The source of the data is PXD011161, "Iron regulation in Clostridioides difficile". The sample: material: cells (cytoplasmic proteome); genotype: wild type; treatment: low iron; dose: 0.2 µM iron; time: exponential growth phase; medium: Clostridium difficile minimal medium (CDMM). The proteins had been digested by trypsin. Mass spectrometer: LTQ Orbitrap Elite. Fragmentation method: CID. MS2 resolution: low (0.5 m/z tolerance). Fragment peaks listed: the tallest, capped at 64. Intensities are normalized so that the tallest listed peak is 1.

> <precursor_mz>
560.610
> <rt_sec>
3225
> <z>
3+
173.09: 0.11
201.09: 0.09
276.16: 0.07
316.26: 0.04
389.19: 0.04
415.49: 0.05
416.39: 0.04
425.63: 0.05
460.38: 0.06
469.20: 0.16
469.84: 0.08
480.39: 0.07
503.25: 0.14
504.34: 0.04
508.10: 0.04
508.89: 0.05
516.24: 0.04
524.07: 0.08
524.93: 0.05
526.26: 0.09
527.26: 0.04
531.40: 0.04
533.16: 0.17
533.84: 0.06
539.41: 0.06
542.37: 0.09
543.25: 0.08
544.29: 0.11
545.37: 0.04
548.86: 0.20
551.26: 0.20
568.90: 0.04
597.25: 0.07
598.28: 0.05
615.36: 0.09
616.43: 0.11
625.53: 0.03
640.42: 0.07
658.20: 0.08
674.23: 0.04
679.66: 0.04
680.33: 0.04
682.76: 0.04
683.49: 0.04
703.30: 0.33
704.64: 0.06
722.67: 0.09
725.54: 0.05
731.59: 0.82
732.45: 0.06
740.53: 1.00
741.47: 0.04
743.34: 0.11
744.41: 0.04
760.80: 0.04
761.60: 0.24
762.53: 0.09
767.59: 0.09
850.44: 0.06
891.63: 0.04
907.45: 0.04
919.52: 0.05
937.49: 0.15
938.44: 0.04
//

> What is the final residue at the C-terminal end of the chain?
Lysine, i.e. K.

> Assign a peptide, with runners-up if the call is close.
1. SIDDLAQSM(ox)SLNIEK [99%]

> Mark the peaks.
y_2 (276.16), y_3 (389.19), y_4 (503.25), y_5 (616.43), y_6 (703.30), y_7 (850.44), y_8 (937.49), y_8^2 (469.20), y_10^2 (568.90), y_13^2 (740.53), b_2 (201.09), b_3 (316.26), b_5 (544.29), b_6 (615.36), b_7 (743.34), b_14^2 (767.59), y_13-H2O^2 (731.59), b_5-H2O (526.26), b_6-H2O (597.25), a_2 (173.09), y_9^2 or b_10^2 (533.16), y_4 iso1 (504.34), b_5-H2O iso1 (527.26), b_5 iso1 (545.37), b_7 iso1 (744.41), y_8 iso1 (938.44)

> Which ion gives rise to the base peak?
The identity of the m/z 740.53 peak is y_13^2: the last 13 residues (DDLAQSMSLNIEK), charge 2+.

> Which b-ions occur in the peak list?
b2, b3, b5, b6, b7 and b14.